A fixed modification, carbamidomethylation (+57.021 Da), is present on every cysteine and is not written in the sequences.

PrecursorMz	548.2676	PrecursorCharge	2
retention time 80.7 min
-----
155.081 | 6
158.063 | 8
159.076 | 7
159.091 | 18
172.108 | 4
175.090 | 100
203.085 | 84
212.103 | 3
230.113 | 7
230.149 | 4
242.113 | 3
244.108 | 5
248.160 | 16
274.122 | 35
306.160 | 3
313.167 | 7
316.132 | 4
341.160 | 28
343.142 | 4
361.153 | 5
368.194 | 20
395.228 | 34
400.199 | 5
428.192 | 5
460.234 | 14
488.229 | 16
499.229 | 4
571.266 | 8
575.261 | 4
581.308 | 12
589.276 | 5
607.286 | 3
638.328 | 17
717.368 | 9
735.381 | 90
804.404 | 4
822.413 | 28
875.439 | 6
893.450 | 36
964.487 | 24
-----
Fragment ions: {"155.081": "int(PG)", "159.076": "int(AS)", "159.091": "W immonium", "175.090": "a2", "203.085": "b2", "212.103": "int(AAS-18)", "230.113": "int(AAS)", "230.149": "y2-18", "242.113": "int(SPG)", "244.108": "int(GW)", "248.160": "y2", "274.122": "b3", "341.160": "int(PGW)", "343.142": "b4-18", "361.153": "b4", "368.194": "y6(2+)", "395.228": "y3", "428.192": "int(SPGW)", "488.229": "int(PGWF)", "581.308": "y4", "589.276": "int(PGWFT)", "638.328": "y5", "717.368": "y6-18", "735.381": "y6", "804.404": "y7-18", "822.413": "y7", "875.439": "y8-18", "893.450": "y8", "964.487": "y9"}
Possible sequences:
- MAASPGWFTK, 99%
Mods: none
Elemental formula: C51H74N12O13S
Calculated monoisotopic mass: 1094.5219 Da
Precursor mass error: -1.1 ppm
Matched intensity: 91%
Backbone bonds with an ion: 8 of 9
From protein: Adenosylhomocysteinase (ahcY, Q5LLR0)
Position in protein: 168-177
Precursor neutral mass: 1094.521 Da

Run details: The study's record names Alteromonas macleodii and Ruegeria pomeroyi DSS-3. Experimental condition: strain: DSS-3; material: cells; medium: acetate. Proteins were digested with trypsin. The instrument used was Orbitrap Fusion.